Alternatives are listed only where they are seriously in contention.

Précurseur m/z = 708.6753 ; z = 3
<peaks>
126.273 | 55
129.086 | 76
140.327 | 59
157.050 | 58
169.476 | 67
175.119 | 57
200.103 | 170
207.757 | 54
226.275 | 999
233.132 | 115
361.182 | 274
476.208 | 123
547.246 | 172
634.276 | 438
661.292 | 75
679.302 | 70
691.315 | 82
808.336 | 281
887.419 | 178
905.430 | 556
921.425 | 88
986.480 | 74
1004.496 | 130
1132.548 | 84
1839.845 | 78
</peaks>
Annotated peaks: 175.119 [y1], 361.182 [y3], 476.208 [y4], 547.246 [y5], 634.276 [y6], 905.430 [y9], 1004.496 [y10], 1132.548 [y11], 679.302 [b6], 808.336 [b7], 921.425 [b8], 887.419 [y9-H2O], 986.480 [y10-H2O], 233.132 [a2], 200.103 [AQ internal]
Ranking:
* M(ox)ISTTEEIAQVGTISAN(deam)GER (99%)
Mods: oxidation on M1 and deamidation on N17; Formula: C86H146N24O36S; Calculated mass: 2123.0052 Da; Intensity explained: 64%; Cleavages seen: 11 of 19; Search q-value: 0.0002; Measured neutral mass: 2123.004 Da

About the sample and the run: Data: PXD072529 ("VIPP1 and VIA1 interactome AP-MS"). The study's record names Synechocystis sp. PCC 6803 and Chlamydomonas reinhardtii. Sample details: extract: co-immunoprecipitation eluate, in-gel trypsin digest. Protein cleavage by trypsin. Fragment ions were generated by HCD.